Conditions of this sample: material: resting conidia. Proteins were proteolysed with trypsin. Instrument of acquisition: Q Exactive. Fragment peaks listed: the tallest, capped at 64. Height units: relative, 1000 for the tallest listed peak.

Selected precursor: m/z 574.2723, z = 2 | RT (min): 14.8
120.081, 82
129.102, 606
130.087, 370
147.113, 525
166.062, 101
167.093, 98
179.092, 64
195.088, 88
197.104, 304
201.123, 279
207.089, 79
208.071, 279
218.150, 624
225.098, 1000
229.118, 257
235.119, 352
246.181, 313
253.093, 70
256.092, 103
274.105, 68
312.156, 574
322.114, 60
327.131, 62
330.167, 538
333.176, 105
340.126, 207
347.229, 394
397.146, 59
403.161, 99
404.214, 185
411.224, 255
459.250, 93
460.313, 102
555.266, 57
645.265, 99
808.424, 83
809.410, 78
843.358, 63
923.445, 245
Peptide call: SHDGTFVADAK (99%)
PTMs: none
Molecular formula: C49H74N14O18
Calculated monoisotopic mass: 1146.5306 Da
Precursor error: -0.4 ppm
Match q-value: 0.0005
Measured neutral mass: 1146.530 Da
Specificity: one end was not made by the enzyme
Order taken from the database: S1-H2, T5-F6
Fragment assignments: imm(F) 120.08; y1-H2O 129.10; y1-NH3 130.09; y1 147.11; a2 197.10; y2-NH3 201.12; b2-H2O 207.09; y2 218.15; b2 225.10; internal HD 253.09; internal DGT-H2O 256.09; internal DGT 274.11; b3-H2O 322.11; y3 333.18; b3 340.13; b4 397.15; y4 404.21; b6 645.27; y8 808.42; y9 923.45